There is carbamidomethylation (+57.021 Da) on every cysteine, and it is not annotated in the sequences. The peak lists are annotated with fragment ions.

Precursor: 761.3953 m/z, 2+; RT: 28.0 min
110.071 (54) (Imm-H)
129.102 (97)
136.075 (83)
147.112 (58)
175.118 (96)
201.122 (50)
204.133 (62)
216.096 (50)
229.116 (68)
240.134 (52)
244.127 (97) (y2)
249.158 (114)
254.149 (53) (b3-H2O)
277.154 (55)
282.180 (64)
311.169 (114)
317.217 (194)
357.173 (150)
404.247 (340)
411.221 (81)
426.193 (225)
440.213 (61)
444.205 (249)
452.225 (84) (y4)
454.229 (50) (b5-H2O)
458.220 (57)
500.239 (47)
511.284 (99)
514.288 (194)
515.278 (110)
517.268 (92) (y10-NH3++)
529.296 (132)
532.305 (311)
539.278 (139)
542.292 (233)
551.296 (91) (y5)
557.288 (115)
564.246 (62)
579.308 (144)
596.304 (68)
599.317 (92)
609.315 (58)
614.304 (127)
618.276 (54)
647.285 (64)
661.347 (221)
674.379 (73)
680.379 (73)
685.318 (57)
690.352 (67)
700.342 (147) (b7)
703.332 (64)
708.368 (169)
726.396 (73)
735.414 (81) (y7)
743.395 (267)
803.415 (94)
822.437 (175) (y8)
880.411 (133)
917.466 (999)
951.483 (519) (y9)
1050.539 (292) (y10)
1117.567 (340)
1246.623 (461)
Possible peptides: {"IGTAEVESALVAHPQ": 0.99}
Molecular formula: C66H108N18O23; Theoretical neutral mass: 1520.7835 Da; Cleavages seen: 7 of 14; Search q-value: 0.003; Protein match: acetate--CoA ligase (PPAR00522_LOCUS4459, A0A7S0UP38); Location: 174-188; Observed mass: 1520.776 Da; Termini: one end was not made by the enzyme; Residues the ladder does not order: I1-E5, A9-L10, A12-H13, P14-Q15

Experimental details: Sample from Polytomella sp. SAG 198.80. The digestion used trypsin. MS/MS acquired on Q Exactive HF.